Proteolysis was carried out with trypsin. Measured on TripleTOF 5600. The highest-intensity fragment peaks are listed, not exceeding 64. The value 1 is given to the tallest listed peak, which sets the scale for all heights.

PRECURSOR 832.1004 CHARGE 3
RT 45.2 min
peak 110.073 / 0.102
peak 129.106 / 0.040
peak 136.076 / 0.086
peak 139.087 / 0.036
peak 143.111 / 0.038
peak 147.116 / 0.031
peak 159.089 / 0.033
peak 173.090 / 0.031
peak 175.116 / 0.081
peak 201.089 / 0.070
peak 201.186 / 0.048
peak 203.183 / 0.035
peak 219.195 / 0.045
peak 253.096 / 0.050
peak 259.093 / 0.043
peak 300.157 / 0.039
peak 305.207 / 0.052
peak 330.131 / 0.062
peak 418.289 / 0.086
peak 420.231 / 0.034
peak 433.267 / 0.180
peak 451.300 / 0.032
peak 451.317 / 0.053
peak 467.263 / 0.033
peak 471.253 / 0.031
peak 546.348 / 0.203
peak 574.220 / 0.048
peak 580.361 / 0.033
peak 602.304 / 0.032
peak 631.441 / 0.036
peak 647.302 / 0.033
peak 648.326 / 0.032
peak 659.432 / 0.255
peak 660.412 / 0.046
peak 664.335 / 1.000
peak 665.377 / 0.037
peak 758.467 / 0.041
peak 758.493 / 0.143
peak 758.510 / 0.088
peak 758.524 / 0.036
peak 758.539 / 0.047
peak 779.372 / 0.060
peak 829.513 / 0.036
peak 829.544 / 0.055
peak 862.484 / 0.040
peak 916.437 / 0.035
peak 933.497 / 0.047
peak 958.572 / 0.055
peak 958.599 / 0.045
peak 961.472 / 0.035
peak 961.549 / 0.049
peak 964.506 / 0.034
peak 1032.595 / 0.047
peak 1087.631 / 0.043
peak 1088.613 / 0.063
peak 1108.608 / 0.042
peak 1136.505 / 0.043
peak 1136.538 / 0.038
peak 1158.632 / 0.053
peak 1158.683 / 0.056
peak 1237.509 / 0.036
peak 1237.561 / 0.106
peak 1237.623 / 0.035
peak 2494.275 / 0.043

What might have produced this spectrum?
[iTRAQ8plex]-QLLVAEEAVTGYHDPFSGTR
Estimated confidence: 99%
Competing matches: none in contention

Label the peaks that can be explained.
664.34,y6
659.43,b3
546.35,b2
433.27,b1
1237.56,y11
110.07,H immonium
758.51,b4
136.08,Y immonium
175.12,y1
201.09,internal-AE
330.13,internal-AEE
779.37,y7
1158.68,b8
829.54,b5
958.60,b6
2494.28,precursor
259.09,internal-EE
1136.51,y10
1087.63,b7
300.16,internal-VAE
631.44,a3
916.44,y8
964.51,b15++
647.30,y6-NH3
173.09,internal-AE-CO

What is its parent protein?
Epiplakin 1 (EPPK1, A0ABI7VST6), residues 358 to 377.

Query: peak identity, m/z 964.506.
At m/z 964.506 the ion is b15++, which denotes the first 15 residues (QLLVAEEAVTGYHDP), charge 2+.